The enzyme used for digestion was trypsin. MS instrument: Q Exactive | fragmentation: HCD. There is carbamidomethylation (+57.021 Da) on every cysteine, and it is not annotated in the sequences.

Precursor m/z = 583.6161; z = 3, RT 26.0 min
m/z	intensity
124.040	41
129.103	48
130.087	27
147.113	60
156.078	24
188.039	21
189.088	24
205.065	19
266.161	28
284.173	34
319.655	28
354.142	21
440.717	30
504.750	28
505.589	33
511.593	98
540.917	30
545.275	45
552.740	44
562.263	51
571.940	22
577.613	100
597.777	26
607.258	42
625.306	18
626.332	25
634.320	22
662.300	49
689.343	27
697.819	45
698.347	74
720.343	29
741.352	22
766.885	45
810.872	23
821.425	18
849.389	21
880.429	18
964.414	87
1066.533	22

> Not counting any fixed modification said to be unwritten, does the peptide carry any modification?
No, none to report.

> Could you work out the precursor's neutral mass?
Applying (m/z − 1.00728) × 3 yields 1747.826 Da.

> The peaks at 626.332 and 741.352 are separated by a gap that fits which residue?
The spacing of 115.020 matches aspartate (D), whose residue mass is 115.027.

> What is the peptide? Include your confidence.
DTHQRLEQDAEAAHK
Reliability: very strong, 99%
Competing matches: nothing close

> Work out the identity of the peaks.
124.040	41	unassigned
129.103	48	y1-18
130.087	27	y1-17
147.113	60	y1
156.078	24	unassigned
188.039	21	unassigned
189.088	24	a2
205.065	19	unassigned
266.161	28	y2-18
284.173	34	y2
319.655	28	b5^2
354.142	21	b3
440.717	30	b7^2
504.750	28	b8^2
505.589	33	unassigned
511.593	98	y13^3
540.917	30	unassigned
545.275	45	y14^3
552.740	44	unassigned
562.263	51	b9^2
571.940	22	unassigned
577.613	100	p-18^3
597.777	26	b10^2
607.258	42	unassigned
625.306	18	unassigned
626.332	25	y6
634.320	22	y11^2
662.300	49	b11^2
689.343	27	y12-18^2
697.819	45	b12^2
698.347	74	y12^2
720.343	29	unassigned
741.352	22	y7
766.885	45	y13^2
810.872	23	unassigned
821.425	18	unassigned
849.389	21	unassigned
880.429	18	b7
964.414	87	unassigned
1066.533	22	unassigned